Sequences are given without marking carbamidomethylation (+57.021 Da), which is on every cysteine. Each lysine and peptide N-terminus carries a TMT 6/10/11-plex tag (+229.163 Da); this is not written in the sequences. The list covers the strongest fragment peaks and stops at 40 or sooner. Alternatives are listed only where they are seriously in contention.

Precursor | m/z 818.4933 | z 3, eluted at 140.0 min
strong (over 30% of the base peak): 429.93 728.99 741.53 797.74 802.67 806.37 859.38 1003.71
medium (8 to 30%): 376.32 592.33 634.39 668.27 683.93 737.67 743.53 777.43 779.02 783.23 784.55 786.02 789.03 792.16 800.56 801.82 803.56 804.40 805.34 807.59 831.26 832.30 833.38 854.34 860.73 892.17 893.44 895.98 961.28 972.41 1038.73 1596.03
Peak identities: y1 376.32 | y3 592.33 | y6 859.38 | y7 972.41 | y14 1596.03 | b3 743.53 | b4++ 429.93 | b9++ 634.39 | b10++ 683.93 | b11++ 741.53 | b12++ 797.74 | b12-H2O++ 789.03
Ranking:
#1 KGVN(+0.98)LPGAAVDLPAVSEK 0.70
#2 none of these 0.30
Precursor neutral mass: 2452.458 Da

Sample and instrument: The sample under study is from Homo sapiens. Recorded for this sample: run type: fraction series; material: hiPSC-derived pancreatic endocrine cells and adult pancreatic islets (mixed in TMT pool); extract: basic pH reversed-phase peptide fraction. Enzymatic digestion was performed using trypsin. The instrument in this experiment was Orbitrap Fusion; ions were fragmented by CID. Fragment tolerance: 0.5 m/z.